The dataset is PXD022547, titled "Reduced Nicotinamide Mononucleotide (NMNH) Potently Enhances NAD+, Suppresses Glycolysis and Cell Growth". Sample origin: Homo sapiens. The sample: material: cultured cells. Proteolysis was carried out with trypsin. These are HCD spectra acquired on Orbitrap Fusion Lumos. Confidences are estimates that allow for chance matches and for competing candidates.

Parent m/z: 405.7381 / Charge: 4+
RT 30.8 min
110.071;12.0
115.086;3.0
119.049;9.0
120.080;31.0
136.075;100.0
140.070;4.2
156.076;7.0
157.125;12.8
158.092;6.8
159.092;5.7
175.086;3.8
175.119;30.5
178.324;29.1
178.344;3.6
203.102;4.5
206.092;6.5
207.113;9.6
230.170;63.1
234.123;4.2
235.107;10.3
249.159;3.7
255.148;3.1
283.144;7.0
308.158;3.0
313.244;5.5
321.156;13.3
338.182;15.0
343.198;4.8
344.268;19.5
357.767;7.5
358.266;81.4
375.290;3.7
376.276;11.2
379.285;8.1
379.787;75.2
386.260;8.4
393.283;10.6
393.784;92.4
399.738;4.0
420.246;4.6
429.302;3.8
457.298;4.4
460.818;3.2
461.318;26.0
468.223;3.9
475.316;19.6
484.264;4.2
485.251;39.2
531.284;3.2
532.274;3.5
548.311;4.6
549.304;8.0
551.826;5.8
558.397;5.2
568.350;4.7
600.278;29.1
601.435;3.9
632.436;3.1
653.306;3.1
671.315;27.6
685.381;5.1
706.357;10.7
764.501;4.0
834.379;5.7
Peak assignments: [(120.080, "imm. F"), (136.075, "imm. Y"), (158.092, "y1-NH3"), (175.119, "y1"), (207.113, "int AY-CO"), (230.170, "intact tag"), (235.107, "int AY"), (321.156, "y2-NH3"), (338.182, "y2"), (358.266, "b1"), (393.784, "b3^2"), (429.302, "int K[+229.1629]A"), (468.223, "y3-NH3"), (475.316, "b4^2"), (485.251, "y3"), (568.350, "b6^2"), (600.278, "y4"), (653.306, "y5-H2O"), (671.315, "y5"), (834.379, "y6")]
Peptide matches: {"[+229.1629]-KK[+229.1629]AYADFYR": "95%"}
Modified residues: a TMT 6/10/11-plex tag on the N-terminus and a TMT 6/10/11-plex tag on K2
Elemental formula: C71[13C]8H120N16[15N]2O18
Theoretical neutral mass: 1618.9237 Da
Precursor error: -0.3 ppm
Cleavages seen: 7 of 8
Observed mass: 1618.923 Da